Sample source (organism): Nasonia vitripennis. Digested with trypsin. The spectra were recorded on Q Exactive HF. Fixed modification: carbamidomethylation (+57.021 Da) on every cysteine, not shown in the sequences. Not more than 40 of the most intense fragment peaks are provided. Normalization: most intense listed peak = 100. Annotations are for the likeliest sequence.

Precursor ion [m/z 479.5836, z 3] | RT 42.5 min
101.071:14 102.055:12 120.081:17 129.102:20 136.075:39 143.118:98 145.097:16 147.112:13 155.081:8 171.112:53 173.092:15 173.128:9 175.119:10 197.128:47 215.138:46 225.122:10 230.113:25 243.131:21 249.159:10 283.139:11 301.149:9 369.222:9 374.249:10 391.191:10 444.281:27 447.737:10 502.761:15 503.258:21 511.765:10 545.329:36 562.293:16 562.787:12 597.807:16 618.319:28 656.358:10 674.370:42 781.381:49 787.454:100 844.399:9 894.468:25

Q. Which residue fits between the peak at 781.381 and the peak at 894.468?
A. Here the gap is 113.087, a match for leucine or isoleucine (L/I) with its residue mass of 113.084.

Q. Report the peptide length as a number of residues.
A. The peptide has 12 residues.

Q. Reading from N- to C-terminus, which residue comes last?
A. Lysine (K).

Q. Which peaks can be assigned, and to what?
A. 101.071: imm(Q) | 102.055: a1 | 129.102: y1-H2O | 136.075: imm(Y) | 147.112: y1 | 215.138: a2 | 225.122: b2-H2O | 243.131: b2 | 301.149: y5-NH3++ | 374.249: y3 | 391.191: y6++ | 447.737: y7++ | 502.761: y8-H2O++ | 503.258: y8-NH3++ | 511.765: y8++ | 562.293: y9++ | 597.807: y10++ | 618.319: y5 | 656.358: b6 | 781.381: y6 | 894.468: y7

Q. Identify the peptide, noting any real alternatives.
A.
* ELATQIYDEARK | 0.99

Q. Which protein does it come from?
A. RNA helicase (A0A7M7HJJ1), residues 323 to 334; the same sequence is also encoded elsewhere (other genes: 5).

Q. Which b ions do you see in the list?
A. b2 and b6.

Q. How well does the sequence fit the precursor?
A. theoretical_mz=479.5842; error=-1.2 ppm.